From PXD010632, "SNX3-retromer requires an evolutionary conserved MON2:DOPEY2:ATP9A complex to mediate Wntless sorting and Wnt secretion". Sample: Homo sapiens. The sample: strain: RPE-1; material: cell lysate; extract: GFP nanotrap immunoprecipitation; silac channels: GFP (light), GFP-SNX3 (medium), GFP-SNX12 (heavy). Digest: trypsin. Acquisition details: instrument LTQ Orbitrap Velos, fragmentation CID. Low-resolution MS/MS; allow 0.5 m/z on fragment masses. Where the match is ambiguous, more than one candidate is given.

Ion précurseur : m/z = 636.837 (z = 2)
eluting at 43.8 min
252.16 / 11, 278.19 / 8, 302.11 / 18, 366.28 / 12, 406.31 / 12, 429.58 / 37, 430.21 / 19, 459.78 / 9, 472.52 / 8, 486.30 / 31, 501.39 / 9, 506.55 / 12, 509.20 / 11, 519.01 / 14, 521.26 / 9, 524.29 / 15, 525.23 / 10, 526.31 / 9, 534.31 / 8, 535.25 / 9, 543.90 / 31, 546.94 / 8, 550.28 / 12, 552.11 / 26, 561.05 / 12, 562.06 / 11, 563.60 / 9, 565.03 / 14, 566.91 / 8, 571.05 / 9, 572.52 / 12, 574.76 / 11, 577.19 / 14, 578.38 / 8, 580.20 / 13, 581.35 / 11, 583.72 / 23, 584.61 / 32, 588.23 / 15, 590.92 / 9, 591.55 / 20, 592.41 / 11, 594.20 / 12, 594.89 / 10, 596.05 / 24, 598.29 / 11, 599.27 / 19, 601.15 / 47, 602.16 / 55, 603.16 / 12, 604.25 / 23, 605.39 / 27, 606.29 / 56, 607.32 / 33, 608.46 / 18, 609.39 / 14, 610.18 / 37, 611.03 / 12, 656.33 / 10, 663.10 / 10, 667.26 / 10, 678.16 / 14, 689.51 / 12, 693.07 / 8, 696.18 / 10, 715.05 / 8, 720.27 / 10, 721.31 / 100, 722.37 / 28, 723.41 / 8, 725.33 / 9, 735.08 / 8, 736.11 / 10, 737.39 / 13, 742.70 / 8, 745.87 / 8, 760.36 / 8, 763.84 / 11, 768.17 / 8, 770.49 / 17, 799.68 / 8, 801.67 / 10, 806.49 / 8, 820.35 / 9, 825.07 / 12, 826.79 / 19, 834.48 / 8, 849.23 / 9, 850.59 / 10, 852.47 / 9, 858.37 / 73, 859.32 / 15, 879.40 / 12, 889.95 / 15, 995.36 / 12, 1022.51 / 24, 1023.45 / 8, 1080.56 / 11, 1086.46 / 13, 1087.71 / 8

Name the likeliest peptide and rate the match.
SVDIHDSIQPR[Label:13C(6)]
How sure: 0.99
Alternatives: n/a

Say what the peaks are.
- y2, 278.19
- b3, 302.11
- y3, 406.31
- y7^2, 429.58
- y8^2, 486.30
- y9^2, 543.90
- b10^2, 546.94
- b5, 552.11
- y5, 606.29
- b6, 667.26
- y6, 721.31
- y6 M+1, 722.37
- y7, 858.37
- y7 M+1, 859.32
- b9, 995.36
- y9, 1086.46